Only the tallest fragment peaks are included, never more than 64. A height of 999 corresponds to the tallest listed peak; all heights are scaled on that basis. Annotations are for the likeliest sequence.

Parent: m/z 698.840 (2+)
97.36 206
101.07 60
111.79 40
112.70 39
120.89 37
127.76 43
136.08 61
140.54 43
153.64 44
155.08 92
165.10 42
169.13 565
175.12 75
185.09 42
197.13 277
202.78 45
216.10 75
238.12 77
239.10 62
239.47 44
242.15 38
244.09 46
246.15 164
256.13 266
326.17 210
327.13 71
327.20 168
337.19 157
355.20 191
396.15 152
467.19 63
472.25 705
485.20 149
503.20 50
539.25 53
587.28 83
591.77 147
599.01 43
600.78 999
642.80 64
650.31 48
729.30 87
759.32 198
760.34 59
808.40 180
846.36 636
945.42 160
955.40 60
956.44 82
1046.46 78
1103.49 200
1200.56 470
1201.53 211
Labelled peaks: y1 = 175.12; y2 = 246.15; y4 = 472.25; y5 = 587.28; y7 = 759.32; y8 = 846.36; y9 = 945.42; y10 = 1046.46; y11 = 1103.49; y12 = 1200.56; y12++ = 600.78; y13++ = 650.31; b2 = 197.13; y12-H2O++ = 591.77; a2 = 169.13; internal PG = 155.08; internal PGT-H2O = 238.12; internal PGT = 256.13; internal VPGT = 355.20
Hits:
  PVPGTVSGDDPEAR, probability 0.99
Elemental formula: C58H93N17O23; Calculated monoisotopic mass: 1395.6630 Da; Matched intensity: 66%; Backbone bonds with an ion: 11 of 13; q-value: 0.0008; Organism: Paracoccus denitrificans; Neutral mass: 1395.665 Da; Order not fixed by the main ion series: G8-D9, P11-E12

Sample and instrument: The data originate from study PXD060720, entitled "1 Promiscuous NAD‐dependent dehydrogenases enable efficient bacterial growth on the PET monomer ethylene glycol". The sample under study is from Paracoccus denitrificans SD1. Experimental condition: material: cells. The proteins had been digested by trypsin. These are HCD spectra acquired on Orbitrap Exploris 480.